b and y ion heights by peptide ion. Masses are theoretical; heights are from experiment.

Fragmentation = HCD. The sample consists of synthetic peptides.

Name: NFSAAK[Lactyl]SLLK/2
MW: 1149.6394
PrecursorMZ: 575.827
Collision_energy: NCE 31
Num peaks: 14
147.1128 999 y1
260.1969 280 y2
262.1186 48 b2
346.1741 8 b6(2+)
366.2367 23 y6(2+)
373.2809 33 y3
460.3130 86 y4
491.2249 530 b5
660.4291 225 y5
691.3409 231 b6
731.4662 12 y6
778.3730 153 b7
891.4570 170 b8
1004.5411 108 b9

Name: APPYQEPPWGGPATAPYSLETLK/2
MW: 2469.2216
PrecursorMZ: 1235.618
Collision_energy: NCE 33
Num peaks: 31
147.1128 132 y1
169.0972 320 b2
260.1969 86 y2
266.1499 158 b3
361.2445 148 y3
429.2133 70 b4
490.2871 105 y4
557.2719 224 b5
603.3712 95 y5
686.3144 700 b6
690.4033 115 y6
783.3672 54 b7
844.4381 82 y16(2+)
892.9645 999 y17(2+)
950.5193 667 y8
1021.5565 169 y9
1066.4993 66 b9
1122.6041 129 y10
1123.5208 66 b10
1180.5422 81 b11
1200.0995 186 y22(2+)
1277.5950 40 b12
1290.6940 190 y12
1347.7155 235 y13
1404.7369 271 y14
1449.6797 64 b14
1520.7168 87 b15
1590.8163 81 y15
1687.8690 214 y16
1784.9218 824 y17
1913.9644 66 y18

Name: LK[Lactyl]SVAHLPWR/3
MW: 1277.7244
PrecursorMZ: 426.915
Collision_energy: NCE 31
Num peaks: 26
175.1190 242 y1
201.1234 52 b3(2+)
229.6292 75 y3(2+)
286.1712 17 y4(2+)
286.1761 17 b5(2+)
314.2074 138 b2
354.7007 405 y5(2+)
354.7056 405 b6(2+)
361.1983 69 y2
390.2192 109 y6(2+)
401.2395 13 b3
411.2476 33 b7(2+)
439.7534 57 y7(2+)
458.2510 999 y3
483.2694 324 y8(2+)
500.3079 20 b4
552.8137 1 b9(2+)
571.3351 384 y4
571.3450 384 b5
583.3275 274 y9(2+)
708.3940 307 y5
708.4039 307 b6
779.4311 141 y6
821.4880 10 b7
878.4995 10 y7
965.5316 16 y8

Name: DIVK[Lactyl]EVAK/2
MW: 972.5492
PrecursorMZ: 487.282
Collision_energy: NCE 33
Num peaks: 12
147.1128 153 y1
218.1499 150 y2
229.1183 387 b2
317.2183 175 y3
323.6921 10 y5(2+)
328.1867 22 b3
373.2263 195 y6(2+)
446.2609 251 y4
528.3028 124 b4
646.3770 670 y5
657.3454 9 b5
745.4454 999 y6

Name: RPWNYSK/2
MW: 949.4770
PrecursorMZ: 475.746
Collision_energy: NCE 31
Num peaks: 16
147.1128 917 y1
234.1448 627 y2
254.1611 261 b2
277.6453 45 b4(2+)
349.1689 17 y5(2+)
359.1770 35 b5(2+)
397.2082 77 y3
397.6952 74 y6(2+)
402.6930 70 b6(2+)
440.2405 133 b3
511.2511 116 y4
554.2834 999 b4
697.3304 65 y5
717.3467 576 b5
794.3832 125 y6
804.3787 610 b6

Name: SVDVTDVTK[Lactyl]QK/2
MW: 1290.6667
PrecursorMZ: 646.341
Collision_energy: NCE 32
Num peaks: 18
147.1128 314 y1
187.1077 999 b2
275.1714 98 y2
302.1347 926 b3
401.2031 144 b4
475.2875 268 y3
502.2508 61 b5
553.2904 622 y9(2+)
573.2878 74 b10(2+)
576.3351 283 y4
602.8246 8 y10(2+)
675.4036 157 y5
790.4305 371 y6
817.3938 23 b8
891.4782 658 y7
990.5466 96 y8
1017.5099 16 b9
1105.5735 630 y9